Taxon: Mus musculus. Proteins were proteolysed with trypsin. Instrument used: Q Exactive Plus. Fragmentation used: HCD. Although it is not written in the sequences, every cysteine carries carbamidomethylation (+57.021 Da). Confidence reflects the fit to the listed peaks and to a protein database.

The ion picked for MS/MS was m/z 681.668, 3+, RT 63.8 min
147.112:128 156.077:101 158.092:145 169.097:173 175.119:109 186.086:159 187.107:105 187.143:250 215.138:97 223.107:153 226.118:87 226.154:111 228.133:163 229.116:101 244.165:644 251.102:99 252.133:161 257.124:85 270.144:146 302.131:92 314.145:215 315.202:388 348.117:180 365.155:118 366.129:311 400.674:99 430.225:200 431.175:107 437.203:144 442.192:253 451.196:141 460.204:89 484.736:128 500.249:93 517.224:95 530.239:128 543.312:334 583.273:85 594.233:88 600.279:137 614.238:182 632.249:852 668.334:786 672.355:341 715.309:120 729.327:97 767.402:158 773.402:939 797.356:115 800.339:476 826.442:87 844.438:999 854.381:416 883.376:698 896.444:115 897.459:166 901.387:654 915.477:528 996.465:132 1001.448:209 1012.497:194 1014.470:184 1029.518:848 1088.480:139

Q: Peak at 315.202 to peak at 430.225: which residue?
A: The gap amounts to 115.023; the matching residue is aspartate (D) at residue mass 115.027.

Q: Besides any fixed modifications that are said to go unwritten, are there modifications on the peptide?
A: No.

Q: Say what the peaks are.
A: 147.112 y1; 158.092 int(NA-CO); 169.097 int(PA); 186.086 int(NA); 187.143 int(TI-CO); 215.138 int(TI); 226.154 y2-H2O; 228.133 int(IN); 229.116 int(ID); 244.165 y2; 252.133 int(PAT-H2O); 257.124 int(NAA); 270.144 int(PAT); 302.131 int(ATE); 315.202 y3; 365.155 b7 2+; 400.674 b8 2+; 430.225 y4; 442.192 b9-H2O 2+; 451.196 b9 2+; 460.204 int(DKES); 517.224 b5; 543.312 y5; 600.279 b12 2+; 614.238 b6-H2O; 632.249 b6; 672.355 y6; 773.402 y7; 800.339 b8; 844.438 y8; 883.376 b9-H2O; 897.459 y9-H2O; 901.387 b9; 915.477 y9; 996.465 b10-H2O; 1012.497 y10-NH3; 1014.470 b10; 1029.518 y10

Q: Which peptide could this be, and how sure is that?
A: GDKESDPATINAATEIDAPK
P(correct): 99%

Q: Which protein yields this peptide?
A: Tenascin (Tnc, Q80YX1), residues 970 to 989.

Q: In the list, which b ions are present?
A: b5, b6, b7, b8, b9, b10 and b12.

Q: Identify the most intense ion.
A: m/z 844.438 is assigned as y8, that is, the last 8 residues (ATEIDAPK), charge 1+.

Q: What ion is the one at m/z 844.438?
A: You are looking at y8 at m/z 844.438, which corresponds to the last 8 residues (ATEIDAPK), charge 1+.